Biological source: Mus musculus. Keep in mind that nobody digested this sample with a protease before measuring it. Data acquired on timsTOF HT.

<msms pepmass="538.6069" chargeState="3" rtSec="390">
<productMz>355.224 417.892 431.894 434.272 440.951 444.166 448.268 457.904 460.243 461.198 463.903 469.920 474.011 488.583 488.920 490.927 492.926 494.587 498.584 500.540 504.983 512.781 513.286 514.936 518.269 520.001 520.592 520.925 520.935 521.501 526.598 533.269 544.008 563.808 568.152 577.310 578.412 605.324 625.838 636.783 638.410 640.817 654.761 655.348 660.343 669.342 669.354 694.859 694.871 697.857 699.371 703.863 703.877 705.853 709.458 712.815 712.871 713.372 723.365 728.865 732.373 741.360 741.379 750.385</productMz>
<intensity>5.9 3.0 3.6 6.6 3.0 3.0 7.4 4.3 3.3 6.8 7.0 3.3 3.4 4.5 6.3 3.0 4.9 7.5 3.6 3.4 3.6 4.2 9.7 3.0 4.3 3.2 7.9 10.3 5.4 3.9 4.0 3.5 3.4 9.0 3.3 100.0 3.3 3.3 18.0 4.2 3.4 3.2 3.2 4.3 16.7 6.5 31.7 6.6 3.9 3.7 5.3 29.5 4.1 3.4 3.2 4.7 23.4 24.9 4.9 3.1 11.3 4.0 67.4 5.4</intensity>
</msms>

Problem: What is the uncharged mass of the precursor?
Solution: From (m/z − 1.00728) × 3 we get 1612.799 Da.

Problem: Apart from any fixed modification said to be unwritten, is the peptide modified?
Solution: No modification to report.

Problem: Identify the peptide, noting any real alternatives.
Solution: PRKKGAAWEEPSSGN - very strong, 99%

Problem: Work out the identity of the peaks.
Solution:
y5 461.198
b6 638.410
b7 709.458
b7^2 355.224
b8^2 448.268
b9^2 512.781
b10^2 577.310
b11^2 625.838
b12^2 669.354
b13^2 712.871
b14^2 741.379
b12-H2O^2 660.343
b13-H2O^2 703.863
b14-H2O^2 732.373
b13^2 isotope 713.372

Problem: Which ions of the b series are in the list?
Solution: b6, b7, b8, b9, b10, b11, b12, b13 and b14.

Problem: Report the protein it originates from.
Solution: Protein RCC2 (Rcc2, Q8BK67), residues 2 to 16.

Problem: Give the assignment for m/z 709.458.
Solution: The peak at m/z 709.458 belongs to b7, i.e. the first 7 residues (PRKKGAA), charge 1+.